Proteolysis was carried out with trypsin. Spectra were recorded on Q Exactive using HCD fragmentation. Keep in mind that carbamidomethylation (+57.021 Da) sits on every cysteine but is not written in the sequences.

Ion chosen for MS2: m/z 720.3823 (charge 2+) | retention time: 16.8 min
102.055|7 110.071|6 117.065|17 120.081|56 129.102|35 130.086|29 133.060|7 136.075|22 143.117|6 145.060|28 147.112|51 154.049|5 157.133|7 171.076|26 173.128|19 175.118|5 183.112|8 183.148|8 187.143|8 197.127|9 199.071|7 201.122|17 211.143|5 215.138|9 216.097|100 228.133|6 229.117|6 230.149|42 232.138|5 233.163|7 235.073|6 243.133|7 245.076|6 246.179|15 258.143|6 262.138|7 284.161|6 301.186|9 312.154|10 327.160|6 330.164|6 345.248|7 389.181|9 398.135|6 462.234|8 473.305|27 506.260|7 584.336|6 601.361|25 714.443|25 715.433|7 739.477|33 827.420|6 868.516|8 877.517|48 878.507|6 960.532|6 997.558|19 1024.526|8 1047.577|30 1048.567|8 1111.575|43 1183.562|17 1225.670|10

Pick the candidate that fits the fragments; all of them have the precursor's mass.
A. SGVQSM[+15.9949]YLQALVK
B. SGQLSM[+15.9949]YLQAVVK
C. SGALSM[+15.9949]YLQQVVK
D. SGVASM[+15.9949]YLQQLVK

Answer: C
b and y ions that find a matching peak: 3 for A, 5 for B, 10 for C and 3 for D.

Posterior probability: 0.99
Explained peaks:
216.097	b3
147.112	y1
877.517	y7
1111.575	y9
129.102	y1-H2O
1047.577	y9-CH4SO
130.086	y1-NH3
145.060	b2
473.305	y4
601.361	y5
714.443	y6
136.075	imm(Y)
173.128	LS-CO internal
117.065	a2
201.122	LS internal
246.179	y2
183.112	LS-H2O internal
345.248	y3
584.336	y5-NH3
235.073	SM[+15.9949] internal
398.135	SM[+15.9949]Y internal
228.133	QV internal